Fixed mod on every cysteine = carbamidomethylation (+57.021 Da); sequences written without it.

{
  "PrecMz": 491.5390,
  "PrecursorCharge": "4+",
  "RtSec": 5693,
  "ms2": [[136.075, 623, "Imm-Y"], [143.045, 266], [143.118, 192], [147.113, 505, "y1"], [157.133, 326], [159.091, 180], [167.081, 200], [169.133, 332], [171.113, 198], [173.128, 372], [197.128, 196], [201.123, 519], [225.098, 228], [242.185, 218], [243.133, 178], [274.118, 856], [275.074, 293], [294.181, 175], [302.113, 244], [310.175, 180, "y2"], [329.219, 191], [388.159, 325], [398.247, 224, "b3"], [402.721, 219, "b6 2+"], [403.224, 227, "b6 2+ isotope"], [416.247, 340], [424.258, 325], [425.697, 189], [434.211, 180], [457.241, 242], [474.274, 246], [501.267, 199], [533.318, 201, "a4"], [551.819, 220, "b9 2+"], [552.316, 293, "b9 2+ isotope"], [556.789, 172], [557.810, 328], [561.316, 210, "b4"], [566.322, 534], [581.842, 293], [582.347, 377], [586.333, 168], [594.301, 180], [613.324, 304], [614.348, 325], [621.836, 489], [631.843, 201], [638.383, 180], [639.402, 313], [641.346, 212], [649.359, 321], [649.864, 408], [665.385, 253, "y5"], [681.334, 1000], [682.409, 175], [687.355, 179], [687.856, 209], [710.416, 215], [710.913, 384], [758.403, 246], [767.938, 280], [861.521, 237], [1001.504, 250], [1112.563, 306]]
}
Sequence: LRQYKDVAKPVIELYK (90%)
Precursor mass error: -1.7 ppm
Share of listed intensity explained: 17%
Backbone bonds with an ion: 7 of 15
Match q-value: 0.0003
Protein: Adenylate kinase 4, mitochondrial (AK4, P27144)
Species: Homo sapiens
Measured neutral mass: 1962.127 Da
Order not shown by the fragments: L1-Q3, K5-D6, V7-K9, P10-V11, I12-L14

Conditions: The study's record names Homo sapiens and Mus musculus. Protease used: trypsin. The instrument in this experiment was Q Exactive.